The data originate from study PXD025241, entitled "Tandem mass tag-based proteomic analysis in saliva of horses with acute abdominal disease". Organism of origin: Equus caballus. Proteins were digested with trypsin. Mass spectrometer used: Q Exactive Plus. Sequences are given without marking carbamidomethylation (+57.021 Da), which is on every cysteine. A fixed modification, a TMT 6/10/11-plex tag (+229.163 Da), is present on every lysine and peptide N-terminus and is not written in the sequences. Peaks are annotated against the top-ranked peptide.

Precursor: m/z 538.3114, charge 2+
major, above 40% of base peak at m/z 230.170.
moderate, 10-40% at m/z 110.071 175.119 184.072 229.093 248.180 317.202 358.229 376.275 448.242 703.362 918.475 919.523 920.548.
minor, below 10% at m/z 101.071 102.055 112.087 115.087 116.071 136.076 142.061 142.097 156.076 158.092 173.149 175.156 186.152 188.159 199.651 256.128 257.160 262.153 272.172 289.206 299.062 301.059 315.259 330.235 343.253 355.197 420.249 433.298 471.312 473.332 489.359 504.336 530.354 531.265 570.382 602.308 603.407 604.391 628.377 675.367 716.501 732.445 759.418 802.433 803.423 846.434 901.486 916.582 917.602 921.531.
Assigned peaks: 175.119 -> y1 +R; 628.377 -> y6; 759.418 -> y7 +M; 317.202 -> b1 +S; 448.242 -> b2 +M; 703.362 -> b5 +PGT; 802.433 -> b6 +V; 158.092 -> y1-NH3; 257.160 -> y2-NH3; 289.206 -> a1; 420.249 -> a2; 675.367 -> a5; 256.128 -> int PGT; 355.197 -> int PGTV; 112.087 -> immonium R-NH3; 230.170 -> whole tag
Rank 1: SMPGTVVR (prob. 0.99)
Elemental formula: C43[13C]4H83N12[15N]O13S; Theoretical neutral mass: 1074.6059 Da; Share of listed intensity explained: 40%; Cleavages seen: 5 of 7; Protein: BPI fold containing family B member 2 (BPIFB2, F6UW76); Residues: 21-28; Termini: one end was not made by the enzyme; Stretches of unproven order: P3-T5